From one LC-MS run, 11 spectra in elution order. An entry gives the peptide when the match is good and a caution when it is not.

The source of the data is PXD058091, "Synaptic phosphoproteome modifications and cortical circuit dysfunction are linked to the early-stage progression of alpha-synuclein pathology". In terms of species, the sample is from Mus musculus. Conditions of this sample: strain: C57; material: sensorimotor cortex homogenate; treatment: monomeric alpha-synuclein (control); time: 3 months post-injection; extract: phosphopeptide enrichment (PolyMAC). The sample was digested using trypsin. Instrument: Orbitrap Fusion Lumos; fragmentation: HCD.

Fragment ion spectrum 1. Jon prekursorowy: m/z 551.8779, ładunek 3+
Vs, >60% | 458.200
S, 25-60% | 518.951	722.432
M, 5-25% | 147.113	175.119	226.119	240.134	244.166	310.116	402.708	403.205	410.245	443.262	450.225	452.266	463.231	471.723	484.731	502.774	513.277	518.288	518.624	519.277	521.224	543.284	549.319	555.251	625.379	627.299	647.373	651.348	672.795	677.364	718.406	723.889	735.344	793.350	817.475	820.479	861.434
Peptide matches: none found

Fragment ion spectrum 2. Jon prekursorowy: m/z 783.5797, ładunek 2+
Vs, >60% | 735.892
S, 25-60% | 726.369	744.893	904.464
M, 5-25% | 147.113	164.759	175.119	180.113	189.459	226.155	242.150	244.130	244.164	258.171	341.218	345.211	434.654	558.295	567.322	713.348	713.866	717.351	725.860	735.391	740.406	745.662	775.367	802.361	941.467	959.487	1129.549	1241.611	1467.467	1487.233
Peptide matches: no peptide assigned

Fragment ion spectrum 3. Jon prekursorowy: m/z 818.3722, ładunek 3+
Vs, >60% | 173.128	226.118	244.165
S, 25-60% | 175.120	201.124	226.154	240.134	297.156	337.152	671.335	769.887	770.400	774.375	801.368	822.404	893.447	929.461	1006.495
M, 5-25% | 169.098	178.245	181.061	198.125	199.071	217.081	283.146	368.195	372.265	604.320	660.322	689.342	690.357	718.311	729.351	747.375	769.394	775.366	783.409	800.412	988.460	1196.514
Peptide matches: no reliable match

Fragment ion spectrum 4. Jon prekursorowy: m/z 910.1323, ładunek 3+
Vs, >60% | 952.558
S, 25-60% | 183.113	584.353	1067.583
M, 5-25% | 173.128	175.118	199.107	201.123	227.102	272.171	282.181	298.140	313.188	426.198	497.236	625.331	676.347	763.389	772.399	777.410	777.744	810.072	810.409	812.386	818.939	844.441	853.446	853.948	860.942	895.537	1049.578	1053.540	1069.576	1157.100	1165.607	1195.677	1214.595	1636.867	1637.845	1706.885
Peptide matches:
- VTVPEAQAKS[Phospho]PTAGDKDGPTLPSKPR with an M+1 precursor 0.90
Chemical formula: C114H192N33O42P
Bond coverage: 10 of 25
Identified fragments:
a2: 173.128
y1: 175.118
b2-H2O: 183.113
int(PT): 199.107
b2: 201.123
int(PE): 227.102
y2: 272.171
b3-H2O: 282.181
int(PEA): 298.140
int(PSK): 313.188
int(PEAQ): 426.198
int(PEAQA): 497.236
y5: 584.353
int(PEAQAK): 625.331
y16++: 818.939
y17-H3PO4++: 853.446
y17-H3PO4++ 13C: 853.948
y8: 895.537
y9: 952.558
y10-H2O: 1049.578
y10: 1067.583
y23-H3PO4++: 1165.607
y11: 1195.677
y23++: 1214.595
y16: 1636.867

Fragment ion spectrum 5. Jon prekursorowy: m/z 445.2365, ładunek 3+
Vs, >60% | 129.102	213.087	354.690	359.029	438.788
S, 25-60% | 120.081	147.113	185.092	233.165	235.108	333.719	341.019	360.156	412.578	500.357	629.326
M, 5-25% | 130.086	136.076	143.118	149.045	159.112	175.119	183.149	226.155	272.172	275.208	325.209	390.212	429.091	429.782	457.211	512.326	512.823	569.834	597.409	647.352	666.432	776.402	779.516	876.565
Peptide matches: not identified

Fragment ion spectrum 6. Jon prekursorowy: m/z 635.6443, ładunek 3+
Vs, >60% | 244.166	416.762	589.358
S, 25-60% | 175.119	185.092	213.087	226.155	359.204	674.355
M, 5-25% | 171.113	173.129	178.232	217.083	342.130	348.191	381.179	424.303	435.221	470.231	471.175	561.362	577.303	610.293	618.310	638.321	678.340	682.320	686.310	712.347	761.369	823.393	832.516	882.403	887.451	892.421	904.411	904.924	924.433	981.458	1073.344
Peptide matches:
- VAELEHGSSAYSPPDAFK 0.90
Chemical formula: C85H125N21O29
Bond coverage: 7 of 17
Identified fragments:
b2: 171.113
y3-NH3: 348.191
y5: 577.303
y6: 674.355
y13++: 682.320
y7: 761.369
b8: 823.393
b9-H2O: 892.421
y8: 924.433
b10: 981.458

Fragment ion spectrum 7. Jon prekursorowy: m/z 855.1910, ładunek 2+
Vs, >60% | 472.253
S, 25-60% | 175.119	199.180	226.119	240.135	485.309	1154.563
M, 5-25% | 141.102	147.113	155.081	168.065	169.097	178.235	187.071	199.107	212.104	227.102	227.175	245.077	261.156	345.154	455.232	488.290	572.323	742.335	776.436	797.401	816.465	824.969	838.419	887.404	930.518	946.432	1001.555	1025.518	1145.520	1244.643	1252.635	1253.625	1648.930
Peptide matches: unassigned

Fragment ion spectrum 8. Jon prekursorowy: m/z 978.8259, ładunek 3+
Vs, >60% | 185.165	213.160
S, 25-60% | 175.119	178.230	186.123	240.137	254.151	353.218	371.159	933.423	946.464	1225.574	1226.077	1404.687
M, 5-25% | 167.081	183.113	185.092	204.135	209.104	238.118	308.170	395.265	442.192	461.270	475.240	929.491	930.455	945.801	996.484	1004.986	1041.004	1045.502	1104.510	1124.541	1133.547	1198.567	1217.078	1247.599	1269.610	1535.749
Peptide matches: unknown

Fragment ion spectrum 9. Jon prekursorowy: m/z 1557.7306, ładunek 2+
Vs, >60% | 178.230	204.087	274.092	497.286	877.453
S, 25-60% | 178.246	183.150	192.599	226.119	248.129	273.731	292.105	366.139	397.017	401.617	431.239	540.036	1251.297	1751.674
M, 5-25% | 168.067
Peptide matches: unidentified

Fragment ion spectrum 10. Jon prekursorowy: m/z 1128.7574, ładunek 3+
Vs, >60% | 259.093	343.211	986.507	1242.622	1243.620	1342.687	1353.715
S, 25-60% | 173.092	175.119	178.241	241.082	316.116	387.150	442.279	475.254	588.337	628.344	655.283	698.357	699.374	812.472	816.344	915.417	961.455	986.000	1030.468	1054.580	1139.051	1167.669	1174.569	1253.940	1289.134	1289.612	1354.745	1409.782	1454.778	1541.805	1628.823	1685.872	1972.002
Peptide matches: unknown

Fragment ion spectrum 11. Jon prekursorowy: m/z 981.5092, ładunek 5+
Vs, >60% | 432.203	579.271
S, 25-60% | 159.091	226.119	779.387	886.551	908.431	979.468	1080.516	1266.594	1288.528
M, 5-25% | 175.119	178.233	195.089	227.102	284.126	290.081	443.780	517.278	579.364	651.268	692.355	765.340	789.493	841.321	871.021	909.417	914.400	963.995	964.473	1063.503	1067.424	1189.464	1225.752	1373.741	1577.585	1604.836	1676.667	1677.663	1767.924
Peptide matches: no peptide assigned
Part of the spectrum fits: EPVVNDEMC[Carbamidomethyl]DVC[Carbamidomethyl]EVWTAESLFPC[Carbamidomethyl]R, charge 3, m/z 981.43; its peaks: y1 175.119, b2 227.102, y3 432.203, y4 579.271, y5 692.355, y6 779.387, y7 908.431, y8 979.468, y9 1080.516, y10 1266.594, b13 1577.585, b14 1676.667